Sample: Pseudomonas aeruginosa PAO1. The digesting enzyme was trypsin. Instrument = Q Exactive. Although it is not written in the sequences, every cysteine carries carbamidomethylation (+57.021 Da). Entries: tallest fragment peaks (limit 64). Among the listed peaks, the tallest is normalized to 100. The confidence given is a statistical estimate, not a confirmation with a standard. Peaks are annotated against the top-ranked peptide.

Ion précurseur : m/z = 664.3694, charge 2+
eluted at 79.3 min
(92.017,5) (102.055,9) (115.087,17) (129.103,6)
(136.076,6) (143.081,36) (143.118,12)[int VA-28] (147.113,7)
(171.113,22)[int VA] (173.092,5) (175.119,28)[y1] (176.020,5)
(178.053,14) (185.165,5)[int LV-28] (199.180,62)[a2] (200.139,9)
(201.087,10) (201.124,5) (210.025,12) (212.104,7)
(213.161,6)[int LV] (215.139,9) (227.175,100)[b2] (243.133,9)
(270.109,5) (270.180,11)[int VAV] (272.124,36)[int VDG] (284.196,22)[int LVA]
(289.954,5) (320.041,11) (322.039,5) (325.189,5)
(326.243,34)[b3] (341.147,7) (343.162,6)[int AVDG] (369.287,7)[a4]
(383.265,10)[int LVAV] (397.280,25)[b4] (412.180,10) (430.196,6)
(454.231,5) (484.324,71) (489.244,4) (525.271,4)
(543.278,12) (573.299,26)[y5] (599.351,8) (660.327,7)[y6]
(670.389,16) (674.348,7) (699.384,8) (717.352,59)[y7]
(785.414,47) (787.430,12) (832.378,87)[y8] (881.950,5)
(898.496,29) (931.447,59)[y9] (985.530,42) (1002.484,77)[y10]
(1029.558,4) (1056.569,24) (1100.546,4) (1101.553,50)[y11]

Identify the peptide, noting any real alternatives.
ILVAVDGSPVSDR
Certainty: probable

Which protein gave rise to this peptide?
UspA domain-containing protein (PA3309, Q9HYT5), residues 5 to 17.

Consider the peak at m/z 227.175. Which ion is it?
m/z 227.175 represents b2, namely the first 2 residues (IL), charge 1+.

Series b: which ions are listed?
b2, b3 and b4.